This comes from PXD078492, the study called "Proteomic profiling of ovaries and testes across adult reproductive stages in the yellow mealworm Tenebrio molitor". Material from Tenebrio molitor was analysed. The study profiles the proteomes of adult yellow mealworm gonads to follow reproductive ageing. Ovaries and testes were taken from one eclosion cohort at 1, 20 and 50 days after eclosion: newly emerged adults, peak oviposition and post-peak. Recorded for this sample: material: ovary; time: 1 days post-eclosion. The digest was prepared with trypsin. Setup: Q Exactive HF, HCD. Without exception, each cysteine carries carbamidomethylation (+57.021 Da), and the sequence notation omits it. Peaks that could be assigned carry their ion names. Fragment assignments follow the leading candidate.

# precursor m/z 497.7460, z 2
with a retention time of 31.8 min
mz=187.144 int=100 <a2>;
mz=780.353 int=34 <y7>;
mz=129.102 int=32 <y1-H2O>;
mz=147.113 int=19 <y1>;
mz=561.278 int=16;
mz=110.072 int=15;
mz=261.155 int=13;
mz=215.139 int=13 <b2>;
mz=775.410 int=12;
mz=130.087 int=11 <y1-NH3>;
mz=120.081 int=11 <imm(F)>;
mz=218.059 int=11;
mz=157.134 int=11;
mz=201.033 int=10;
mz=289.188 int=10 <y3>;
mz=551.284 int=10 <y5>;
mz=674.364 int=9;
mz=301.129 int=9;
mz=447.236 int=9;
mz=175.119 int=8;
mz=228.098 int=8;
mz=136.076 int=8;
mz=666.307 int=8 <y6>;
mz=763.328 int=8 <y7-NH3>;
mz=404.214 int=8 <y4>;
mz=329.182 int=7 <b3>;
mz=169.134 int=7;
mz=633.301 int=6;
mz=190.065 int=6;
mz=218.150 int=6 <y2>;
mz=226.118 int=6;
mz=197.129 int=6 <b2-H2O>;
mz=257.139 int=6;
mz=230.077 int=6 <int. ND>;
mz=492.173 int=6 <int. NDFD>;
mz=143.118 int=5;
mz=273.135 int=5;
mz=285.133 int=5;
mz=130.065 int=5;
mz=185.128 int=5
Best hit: TLNDFDAAK
Match probability: 0.99
Mods: none
Matched intensity: 60%
Bonds covered: 7 of 8
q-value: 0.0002
Taxon: Tenebrio molitor
Observed mass: 993.477 Da
Order taken from the database: T1-L2
Further peaks fit a co-eluting peptide: GCTINWNK/2 at m/z 496.73, with b2 218.059, y2 261.155, y3 447.236, y4 561.278, y5 674.364, y6 775.410